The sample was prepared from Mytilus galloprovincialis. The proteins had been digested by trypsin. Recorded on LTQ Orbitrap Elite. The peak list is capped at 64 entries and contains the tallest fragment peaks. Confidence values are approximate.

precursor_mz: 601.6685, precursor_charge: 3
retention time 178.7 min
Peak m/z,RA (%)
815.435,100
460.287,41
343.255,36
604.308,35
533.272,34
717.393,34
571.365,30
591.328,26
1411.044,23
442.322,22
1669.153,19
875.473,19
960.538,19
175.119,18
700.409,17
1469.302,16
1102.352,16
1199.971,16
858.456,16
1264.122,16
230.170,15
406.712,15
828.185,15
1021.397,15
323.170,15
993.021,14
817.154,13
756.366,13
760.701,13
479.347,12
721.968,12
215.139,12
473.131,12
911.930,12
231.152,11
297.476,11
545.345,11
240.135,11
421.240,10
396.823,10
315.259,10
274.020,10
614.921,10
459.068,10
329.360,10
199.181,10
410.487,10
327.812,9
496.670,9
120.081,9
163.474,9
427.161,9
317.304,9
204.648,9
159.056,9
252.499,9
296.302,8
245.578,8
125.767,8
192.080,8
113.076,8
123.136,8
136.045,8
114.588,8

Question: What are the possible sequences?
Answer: {"(tmt)-IVEEDIGNLMATIR": "secure"}

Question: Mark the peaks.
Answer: [(175.119, "y(1)"), (460.287, "y(4)"), (591.328, "y(5)"), (875.473, "y(8)"), (343.255, "b(1)"), (442.322, "b(2)"), (571.365, "b(3)"), (700.409, "b(4)"), (815.435, "b(5)"), (858.456, "y(8)-NH3"), (315.259, "a(1)"), (230.170, "whole tag")]